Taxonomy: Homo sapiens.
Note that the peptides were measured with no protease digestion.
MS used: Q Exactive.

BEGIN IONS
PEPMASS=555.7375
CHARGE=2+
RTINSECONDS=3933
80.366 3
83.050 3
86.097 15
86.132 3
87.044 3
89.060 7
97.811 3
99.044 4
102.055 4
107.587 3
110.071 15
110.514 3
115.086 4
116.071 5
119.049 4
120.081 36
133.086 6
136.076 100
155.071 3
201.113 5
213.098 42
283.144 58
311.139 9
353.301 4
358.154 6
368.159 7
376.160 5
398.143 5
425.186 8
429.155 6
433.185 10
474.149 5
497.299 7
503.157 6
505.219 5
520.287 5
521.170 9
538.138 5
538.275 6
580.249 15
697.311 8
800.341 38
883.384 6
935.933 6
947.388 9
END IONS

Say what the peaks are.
[(213.098, "y2 +HG"), (376.160, "y3 +Y"), (433.185, "y4 +G"), (580.249, "y5 +F"), (800.341, "y7 +GY"), (947.388, "y8 +F"), (311.139, "b2 +YF"), (368.159, "b3 +G"), (283.144, "a2"), (505.219, "internal-FGYH"), (110.071, "H immonium"), (120.081, "F immonium"), (136.076, "Y immonium")]

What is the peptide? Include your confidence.
#1 YFGYFGYHG - 99%

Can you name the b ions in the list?
b2 and b3.

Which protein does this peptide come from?
Enamelin (ENAM, Q9NRM1), residues 199 to 207.

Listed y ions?
y2, y3, y4, y5, y7 and y8.

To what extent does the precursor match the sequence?
Taking 555.7376 as the calculated m/z, the error equals -0.2 ppm.